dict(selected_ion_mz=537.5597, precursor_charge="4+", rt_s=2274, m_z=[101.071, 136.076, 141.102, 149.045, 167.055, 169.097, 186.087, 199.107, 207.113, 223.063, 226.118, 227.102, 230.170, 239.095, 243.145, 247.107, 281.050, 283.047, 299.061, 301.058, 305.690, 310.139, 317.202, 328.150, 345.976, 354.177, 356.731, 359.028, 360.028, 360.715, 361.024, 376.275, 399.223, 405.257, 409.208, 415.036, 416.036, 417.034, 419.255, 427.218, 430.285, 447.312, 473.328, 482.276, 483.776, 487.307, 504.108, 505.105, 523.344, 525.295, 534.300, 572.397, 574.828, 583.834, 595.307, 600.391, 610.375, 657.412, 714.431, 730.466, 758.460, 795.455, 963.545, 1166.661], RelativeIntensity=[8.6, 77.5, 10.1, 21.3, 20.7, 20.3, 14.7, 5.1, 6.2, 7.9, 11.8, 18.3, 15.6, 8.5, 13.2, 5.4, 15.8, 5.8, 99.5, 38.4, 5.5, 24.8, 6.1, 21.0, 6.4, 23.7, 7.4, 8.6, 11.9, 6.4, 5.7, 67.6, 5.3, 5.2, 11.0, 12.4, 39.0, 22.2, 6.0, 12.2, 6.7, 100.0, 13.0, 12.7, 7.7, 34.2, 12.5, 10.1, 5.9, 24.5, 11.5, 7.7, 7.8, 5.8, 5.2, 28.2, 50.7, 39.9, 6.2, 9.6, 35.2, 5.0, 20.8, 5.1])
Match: [TMT6plex]-SIGIGTPETVPAGQYAK[TMT6plex] [almost certain]
PTMs: a TMT 6/10/11-plex tag on the N-terminus and a TMT 6/10/11-plex tag on K17; Chemical formula: C91[13C]8H161N21[15N]2O29; Calculated monoisotopic mass: 2146.2040 Da; Share of listed intensity explained: 59%; Cleavages seen: 11 of 16; Source protein: Molybdate ABC transporter substrate-binding protein (modA, A0A6P1ZHP4); Position in protein: 135-151; Observed mass: 2146.210 Da; Order not fixed by the main ion series: P7-V10, P11-A12, G13-Q14
Peak identities:
101.071  immonium Q
136.076  immonium Y
141.102  PA-CO internal
169.097  PA internal
186.087  GQ internal
199.107  TP internal
226.118  PAG internal
227.102  PE internal
230.170  cleaved tag
305.690  y3(2+)
310.139  TPE-H2O internal
317.202  b1
328.150  TPE internal
354.177  PAGQ internal
376.275  y1
427.218  PETV internal
430.285  b2
447.312  y2
482.276  y7(2+)
487.307  b3
572.397  a4
595.307  PETVPA internal
600.391  b4
610.375  y3
657.412  b5
730.466  a6
758.460  b6
795.455  y5
963.545  y7
1166.661  b10-H2O

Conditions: The sample is from Oceanidesulfovibrio marinus. Sample conditions: run type: fraction series; strain: CS1; material: cells. The protein sample was treated with trypsin for digestion. The instrument in this experiment was Q Exactive Plus; ions were fragmented by HCD.